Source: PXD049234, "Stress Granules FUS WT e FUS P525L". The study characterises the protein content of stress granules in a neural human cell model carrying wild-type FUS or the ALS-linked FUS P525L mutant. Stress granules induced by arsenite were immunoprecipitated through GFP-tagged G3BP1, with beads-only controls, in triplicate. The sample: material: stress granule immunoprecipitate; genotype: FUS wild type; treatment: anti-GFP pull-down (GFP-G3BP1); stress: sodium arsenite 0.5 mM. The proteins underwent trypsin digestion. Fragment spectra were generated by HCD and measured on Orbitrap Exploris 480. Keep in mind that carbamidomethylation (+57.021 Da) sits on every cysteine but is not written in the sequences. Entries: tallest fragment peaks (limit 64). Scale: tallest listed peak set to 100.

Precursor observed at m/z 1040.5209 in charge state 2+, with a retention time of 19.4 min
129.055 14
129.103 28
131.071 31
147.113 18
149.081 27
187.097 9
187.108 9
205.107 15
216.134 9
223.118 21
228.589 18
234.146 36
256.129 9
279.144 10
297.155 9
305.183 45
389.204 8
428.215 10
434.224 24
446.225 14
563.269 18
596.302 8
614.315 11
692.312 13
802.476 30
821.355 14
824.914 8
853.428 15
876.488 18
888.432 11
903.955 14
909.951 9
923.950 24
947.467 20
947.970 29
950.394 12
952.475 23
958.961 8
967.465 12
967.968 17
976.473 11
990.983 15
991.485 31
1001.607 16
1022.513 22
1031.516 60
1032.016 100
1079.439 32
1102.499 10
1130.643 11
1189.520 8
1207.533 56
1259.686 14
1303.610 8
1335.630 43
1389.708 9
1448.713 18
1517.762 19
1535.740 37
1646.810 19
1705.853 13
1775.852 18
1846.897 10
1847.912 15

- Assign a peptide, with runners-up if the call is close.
  VSSTGLSLKKEEEEEEASK
Chance of being right: 99%
Other candidates: none

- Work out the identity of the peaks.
  1032.02 [precursor-NH3++]; 1031.52 [precursor-H2O++]; 1207.53 [y10+]; 305.18 [y3+]; 1335.63 [y11+]; 1535.74 [y13+]; 234.15 [y2+]; 1079.44 [y9+]; 991.49 [y18++ M+1]; 947.97 [y17++ M+1]; 129.10 [y1-H2O+]; 923.95 [b17++]; 434.22 [y4+]; 947.47 [y17++]; 1517.76 [b14+]; 1646.81 [b15+]; 563.27 [y5+]; 1775.85 [b16+]; 1448.71 [y12+]; 147.11 [y1+]; 967.97 [b18++ M+1]; 1001.61 [b10+]; 1847.91 [b17+ M+1]; 853.43 [y15++]; 990.98 [y18++]; 821.36 [y7+]; 903.96 [y16++]; 1259.69 [b12+]; 1705.85 [y15+]; 692.31 [y6+]; 950.39 [y8+]; 967.47 [b18++]; 888.43 [b16++]; 614.32 [b7-H2O+]; 1130.64 [b11+]; 1846.90 [b17+]; 187.11 [b2+]; 256.13 [b3-H2O+]; 216.13 [y2-H2O+]; 824.91 [y14++]; 1189.52 [y10-H2O+]; 958.96 [b18-NH3++]